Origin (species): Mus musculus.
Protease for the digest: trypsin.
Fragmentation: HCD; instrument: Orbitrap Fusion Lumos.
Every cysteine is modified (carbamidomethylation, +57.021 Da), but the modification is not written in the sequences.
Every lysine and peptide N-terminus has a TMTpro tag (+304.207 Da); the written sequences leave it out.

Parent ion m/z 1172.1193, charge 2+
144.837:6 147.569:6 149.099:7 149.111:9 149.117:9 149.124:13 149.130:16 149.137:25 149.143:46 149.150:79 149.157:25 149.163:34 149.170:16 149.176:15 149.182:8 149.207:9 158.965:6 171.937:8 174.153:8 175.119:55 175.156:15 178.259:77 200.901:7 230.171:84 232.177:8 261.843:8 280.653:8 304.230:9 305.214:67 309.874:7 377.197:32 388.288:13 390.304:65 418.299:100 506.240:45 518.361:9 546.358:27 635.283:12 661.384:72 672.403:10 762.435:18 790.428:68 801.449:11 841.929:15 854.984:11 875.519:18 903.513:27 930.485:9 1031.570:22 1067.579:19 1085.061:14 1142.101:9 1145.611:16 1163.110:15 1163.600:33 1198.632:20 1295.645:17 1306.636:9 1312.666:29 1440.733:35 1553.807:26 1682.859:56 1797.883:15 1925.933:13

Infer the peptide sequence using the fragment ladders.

Precursor record: m/z 1172.1193 | charge 2+ | neutral mass 2342.224 Da.

For the y series, read from the C-terminus and start from water plus a proton (19.018):
y1 175.119: +156.101 = R
y3 377.197: +202.078 = a gap (could be A + M, or D + S, or T + T, in either order)
y4 506.240: +129.043 = E
y5 635.283: +129.043 = E
y6 1067.579: +432.296 = K(+304.21)
y7 1198.632: +131.053 = M
y8 1312.666: +114.034 = N
y9 1440.733: +128.067 = Q
y10 1553.807: +113.074 = L/I
y11 1682.859: +129.052 = E
y12 1797.883: +115.024 = D
y13 1925.933: +128.050 = Q
Spacing between the final y ion and MH+: 417.30 = L/I with the terminal +304.21

The b-ion series, read from the N-terminus, with a start of 1.007 (one proton):
b1 418.299: +417.292 = L/I with the terminal +304.21
b2 546.358: +128.059 = Q
b3 661.384: +115.026 = D
b4 790.428: +129.044 = E
b5 903.513: +113.085 = L/I
b6 1031.570: +128.057 = Q
b7 1145.611: +114.041 = N

Together the steps give LQDELQNMKEE<gap 202.078>R, with each open stretch written as its mass. Any L could be I.

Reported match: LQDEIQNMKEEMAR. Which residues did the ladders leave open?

202.078 = MA (calculated 202.078)
Its calculated mass is 2342.222 Da, and the precursor gives 2342.224.

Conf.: secure
Assignments:
  418.30 b1+
  661.38 b3+
  790.43 b4+
  305.21 cleaved tag
  390.30 a1+
  1682.86 y11+
  175.12 y1+
  506.24 y4+
  1440.73 y9+
  1163.60 prec-NH3++
  377.20 y3+
  1312.67 y8+
  903.51 b5+
  546.36 b2+
  1553.81 y10+
  1031.57 b6+
  1198.63 y7+
  1067.58 y6+
  762.44 a4+
  875.52 a5+
  1295.65 y8-NH3+
  1145.61 b7+
  841.93 y11++
  1797.88 y12+
  1163.11 prec-H2O++
  1085.06 b13++
  1925.93 y13+
  635.28 y5+
  854.98 b9++
  518.36 a2+